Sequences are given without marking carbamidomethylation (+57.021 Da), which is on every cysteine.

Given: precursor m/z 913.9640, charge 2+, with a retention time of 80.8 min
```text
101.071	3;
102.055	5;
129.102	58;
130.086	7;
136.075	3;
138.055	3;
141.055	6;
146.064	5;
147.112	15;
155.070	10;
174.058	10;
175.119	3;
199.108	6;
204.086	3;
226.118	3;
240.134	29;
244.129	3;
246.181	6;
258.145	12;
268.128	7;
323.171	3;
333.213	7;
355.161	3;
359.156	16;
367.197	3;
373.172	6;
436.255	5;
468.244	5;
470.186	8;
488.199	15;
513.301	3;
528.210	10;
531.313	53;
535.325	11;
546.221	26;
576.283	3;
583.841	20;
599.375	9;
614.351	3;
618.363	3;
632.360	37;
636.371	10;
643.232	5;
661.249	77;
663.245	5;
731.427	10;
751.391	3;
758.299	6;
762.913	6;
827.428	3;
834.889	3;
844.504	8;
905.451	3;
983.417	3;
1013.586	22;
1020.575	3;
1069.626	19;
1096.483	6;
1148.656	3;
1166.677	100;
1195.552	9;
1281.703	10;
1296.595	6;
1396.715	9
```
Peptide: [Acetyl]-MEKDDPPQLVTPTSVK 99%
Modifications: acetylation on the N-terminus
Monoisotopic mass: 1825.9132 Da
Matched intensity: 87%
Bonds covered: 13 of 15
Protein match: Protein FAM186B (FAM186B, Q8IYM0)
Position in protein: 1-16
Precursor neutral mass: 1825.913 Da
Ion assignments: 1166.677 [y11] | 661.249 [b5] | 129.102 [y1-H2O] | 531.313 [y5] | 632.360 [y6] | 240.134 [internal EK-H2O] | 546.221 [b4] | 583.841 [y11 2+] | 1069.626 [y10] | 359.156 [internal KDD] | 147.112 [y1] | 488.199 [internal EKDD] | 258.145 [internal EK] | 535.325 [internal PPQLV] | 731.427 [y7] | 1281.703 [y12] | 636.371 [internal PPQLVT] | 528.210 [b4-H2O] | 174.058 [b1] | 1195.552 [b10] | 1396.715 [y13] | 844.504 [y8] | 130.086 [y1-NH3] | 333.213 [y3] | 762.913 [y14 2+] | 246.181 [y2] | 199.108 [internal TP] | 1096.483 [b9] | 758.299 [b6] | 1296.595 [b11] | 373.172 [internal EKD] | 146.064 [a1] | 436.255 [internal PPQL] | 643.232 [b5-H2O] | 102.055 [E immonium] | 355.161 [internal EKD-H2O] | 513.301 [y5-H2O] | 983.417 [b8] | 827.428 [y15 2+] | 614.351 [y6-H2O] | 226.118 [internal PQ] | 244.129 [internal KD] | 905.451 [prec-NH3 2+] | 323.171 [internal PPQ] | 101.071 [Q immonium] | 1148.656 [y11-H2O]

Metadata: Species: Homo sapiens. Digestion of the proteins employed trypsin. The method of fragmentation was HCD.